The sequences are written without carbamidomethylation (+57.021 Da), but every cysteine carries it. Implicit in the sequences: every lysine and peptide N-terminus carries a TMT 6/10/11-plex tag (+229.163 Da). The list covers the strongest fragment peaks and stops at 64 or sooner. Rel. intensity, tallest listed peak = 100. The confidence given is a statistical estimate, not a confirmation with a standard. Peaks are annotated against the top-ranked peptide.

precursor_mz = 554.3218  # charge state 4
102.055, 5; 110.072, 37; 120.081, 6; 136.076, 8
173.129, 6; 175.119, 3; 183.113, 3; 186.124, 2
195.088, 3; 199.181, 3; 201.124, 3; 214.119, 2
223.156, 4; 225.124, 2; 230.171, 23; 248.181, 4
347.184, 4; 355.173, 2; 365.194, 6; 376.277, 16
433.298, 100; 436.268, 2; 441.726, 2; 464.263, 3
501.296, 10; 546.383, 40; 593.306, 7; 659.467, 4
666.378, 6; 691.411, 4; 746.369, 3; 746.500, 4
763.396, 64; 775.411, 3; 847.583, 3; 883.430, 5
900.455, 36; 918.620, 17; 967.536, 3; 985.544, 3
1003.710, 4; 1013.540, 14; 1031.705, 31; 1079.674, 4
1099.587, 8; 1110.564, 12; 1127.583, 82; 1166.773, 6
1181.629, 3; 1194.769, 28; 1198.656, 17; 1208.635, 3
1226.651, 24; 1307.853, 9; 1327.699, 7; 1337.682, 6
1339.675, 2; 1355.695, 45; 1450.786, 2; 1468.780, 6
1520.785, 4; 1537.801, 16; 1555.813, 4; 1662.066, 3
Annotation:
376.277: y1 +K
433.298: y2 +G
546.383: y3 +L
659.467: y4 +L
746.500: y5 +S
501.296: b2 +RD
763.396: b4 +FN[Deamidated]
900.455: b5 +H
1013.540: b6 +I
1127.583: b7 +N
1226.651: b8 +V
1355.695: b9 +E
1468.780: b10 +L
1555.813: b11 +S
746.369: b4-NH3
883.430: b5-NH3
441.726: b5-H2O++
1110.564: b7-NH3
1208.635: b8-H2O
1337.682: b9-H2O
1537.801: b11-H2O
985.544: a6
1099.587: a7
1198.656: a8
1327.699: a9
173.129: internal-LS-CO
183.113: internal-LS-H2O
186.124: internal-NV-CO
201.124: internal-LS
214.119: internal-NV
365.194: internal-HIN
464.263: internal-HINV
102.055: Imm-E
110.072: Imm-H
120.081: Imm-F
230.171: whole tag
Interpretation: RDFN[Deamidated]HINVELSLLGK
Certainty: strong
Lower-ranked matches: none
Modified residues: deamidation on N4
Elemental formula: C94[13C]8H166N24[15N]2O28
Error: +0.3 ppm
Bonds covered: 12 of 14
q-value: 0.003
From protein: Large ribosomal subunit protein uL6 (RPL9, P32969)
Position in protein: 36-50
Residues whose order the peaks leave open: R1-D2, F3-N4

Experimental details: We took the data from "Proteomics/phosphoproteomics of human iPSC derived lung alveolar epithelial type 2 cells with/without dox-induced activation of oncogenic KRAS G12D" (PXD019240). Sampled organism(s): Homo sapiens. Sample details: strain: iPSC line with NKX2-1 GFP and SFTPC tdTomato reporters; material: iPSC-derived alveolar epithelial type 2 cells; genotype: doxycycline-inducible KRAS G12D in AAVS1; extract: whole proteome; tmt mix: doxycycline vs vehicle. Digest: trypsin. The instrument in this experiment was Q Exactive HF-X. Where isotope peaks gave a fragment's charge, it was converted to its singly charged m/z.